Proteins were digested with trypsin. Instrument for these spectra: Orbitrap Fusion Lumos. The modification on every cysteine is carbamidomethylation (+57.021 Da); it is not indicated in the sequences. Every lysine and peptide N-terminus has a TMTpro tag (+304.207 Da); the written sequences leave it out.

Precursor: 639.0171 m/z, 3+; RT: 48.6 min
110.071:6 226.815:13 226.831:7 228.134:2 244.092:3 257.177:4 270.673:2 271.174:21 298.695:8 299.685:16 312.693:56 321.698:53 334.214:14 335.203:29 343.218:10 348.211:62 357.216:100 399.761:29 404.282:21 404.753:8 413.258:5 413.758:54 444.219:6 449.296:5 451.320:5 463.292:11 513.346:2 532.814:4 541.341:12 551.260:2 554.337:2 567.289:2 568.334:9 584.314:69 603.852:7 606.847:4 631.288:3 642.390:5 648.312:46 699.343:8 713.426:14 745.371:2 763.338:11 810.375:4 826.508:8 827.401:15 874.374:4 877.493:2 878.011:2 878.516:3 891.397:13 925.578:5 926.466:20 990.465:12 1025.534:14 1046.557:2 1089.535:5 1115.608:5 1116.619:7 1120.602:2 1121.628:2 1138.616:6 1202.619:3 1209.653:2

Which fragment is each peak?
- 551.260: y4
- 648.312: y5 +P
- 763.338: y6 +D
- 891.397: y7 +Q
- 990.465: y8 +V
- 1089.535: y9 +V
- 1202.619: y10 +I
- 404.282: b1 +V
- 541.341: b2 +H
- 271.174: b2(2+)
- 642.390: b3 +T
- 321.698: b3(2+)
- 713.426: b4 +A
- 357.216: b4(2+)
- 826.508: b5 +I
- 413.758: b5(2+)
- 925.578: b6 +V
- 463.292: b6(2+)
- 584.314: y5-CH4SO
- 631.288: y5-NH3
- 699.343: y6-CH4SO
- 827.401: y7-CH4SO
- 874.374: y7-NH3
- 926.466: y8-CH4SO
- 1025.534: y9-CH4SO
- 1138.616: y10-CH4SO
- 1209.653: y11-CH4SO
- 312.693: b3-H2O(2+)
- 348.211: b4-H2O(2+)
- 404.753: b5-H2O(2+)
- 513.346: a2
- 228.134: int VQ
- 244.092: int QD
- 110.071: immonium H

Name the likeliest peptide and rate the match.
VHTAIVVQDPTM(ox)QR
Probability: 0.99
Other contenders: none close

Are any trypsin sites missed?
No site was missed.